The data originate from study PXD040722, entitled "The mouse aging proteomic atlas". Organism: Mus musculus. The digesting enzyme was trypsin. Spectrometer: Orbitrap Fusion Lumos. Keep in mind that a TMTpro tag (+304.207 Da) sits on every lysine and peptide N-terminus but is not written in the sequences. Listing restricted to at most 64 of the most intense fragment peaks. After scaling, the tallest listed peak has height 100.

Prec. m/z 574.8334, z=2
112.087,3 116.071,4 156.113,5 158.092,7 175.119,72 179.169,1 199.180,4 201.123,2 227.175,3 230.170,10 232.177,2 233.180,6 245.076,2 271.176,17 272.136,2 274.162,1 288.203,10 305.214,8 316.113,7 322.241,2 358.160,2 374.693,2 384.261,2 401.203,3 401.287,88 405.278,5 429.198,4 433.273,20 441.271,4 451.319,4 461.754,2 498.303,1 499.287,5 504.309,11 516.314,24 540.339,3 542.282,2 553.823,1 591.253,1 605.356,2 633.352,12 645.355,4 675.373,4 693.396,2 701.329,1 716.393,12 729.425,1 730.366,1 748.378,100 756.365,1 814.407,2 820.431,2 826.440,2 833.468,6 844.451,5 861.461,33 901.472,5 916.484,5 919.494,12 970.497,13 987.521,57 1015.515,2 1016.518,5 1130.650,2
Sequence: QAEDIIR [confident, 99%]
Formula: C43[13C]7H86N12[15N]2O16; Calculated mass: 1147.6522 Da; Precursor mass error: +0.1 ppm; Intensity explained: 72%; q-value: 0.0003; Neutral mass: 1147.652 Da; Order not fixed by the main ion series: none
Peak assignments:
| m/z | ion |
|---|---|
| 112.09 | immonium R-NH3 |
| 158.09 | y1-NH3 |
| 175.12 | y1 |
| 199.18 | internal II-CO |
| 227.18 | internal II |
| 245.08 | internal ED |
| 271.18 | y2-NH3 |
| 288.20 | y2 |
| 305.21 | intact tag |
| 316.11 | internal AED |
| 358.16 | internal EDI |
| 384.26 | y3-NH3 |
| 401.29 | y3 |
| 405.28 | a1 |
| 429.20 | internal AEDI |
| 433.27 | b1 |
| 498.30 | y4-H2O |
| 499.29 | y4-NH3 |
| 504.31 | b2 |
| 516.31 | y4 |
| 605.36 | a3 |
| 633.35 | b3 |
| 645.36 | y5 |
| 716.39 | y6 |
| 730.37 | b4-H2O |
| 748.38 | b4 |
| 833.47 | a5 |
| 861.46 | b5 |